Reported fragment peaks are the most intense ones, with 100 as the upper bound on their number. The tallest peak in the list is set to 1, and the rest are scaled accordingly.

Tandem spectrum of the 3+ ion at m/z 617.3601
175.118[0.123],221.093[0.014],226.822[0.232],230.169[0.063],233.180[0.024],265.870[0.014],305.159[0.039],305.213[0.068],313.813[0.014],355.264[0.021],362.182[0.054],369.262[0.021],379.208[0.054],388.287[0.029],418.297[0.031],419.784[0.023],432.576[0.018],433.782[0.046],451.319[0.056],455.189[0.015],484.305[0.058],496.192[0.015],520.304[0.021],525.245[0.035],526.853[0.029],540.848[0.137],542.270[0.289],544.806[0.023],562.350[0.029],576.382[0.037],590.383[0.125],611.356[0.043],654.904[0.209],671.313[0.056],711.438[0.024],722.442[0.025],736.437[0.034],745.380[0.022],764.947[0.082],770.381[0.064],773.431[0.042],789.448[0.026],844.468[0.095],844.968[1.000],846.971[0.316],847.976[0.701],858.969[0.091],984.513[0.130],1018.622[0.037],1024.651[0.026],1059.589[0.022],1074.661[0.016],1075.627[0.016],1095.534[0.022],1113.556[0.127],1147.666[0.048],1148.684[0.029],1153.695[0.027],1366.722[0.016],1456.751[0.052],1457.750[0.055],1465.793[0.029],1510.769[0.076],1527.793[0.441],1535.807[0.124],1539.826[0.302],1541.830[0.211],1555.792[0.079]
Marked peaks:
y1 175.12
y3 379.21
y4 542.27
y5 671.31
y6 770.38
y8 984.51
y9 1113.56
b1^2 369.26
b2^2 433.78
b3^2 484.31
b4^2 540.85
b5^2 590.38
b6^2 654.90
b7^2 736.44
b8^2 764.95
y2-NH3 305.16
y3-NH3 362.18
y4-NH3 525.25
precursor-H2O^3 611.36
tag ion 305.21
First choice: [TMTpro]-K[TMTpro]ETLVEYGFR
Posterior probability: 99%
Also possible: none
Precursor error: -0.5 ppm
Share of listed intensity explained: 28%
Bonds covered: 9 of 9
Observed mass: 1849.058 Da

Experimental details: The enzyme used for digestion was trypsin. Instrument for these spectra: Orbitrap Fusion Lumos.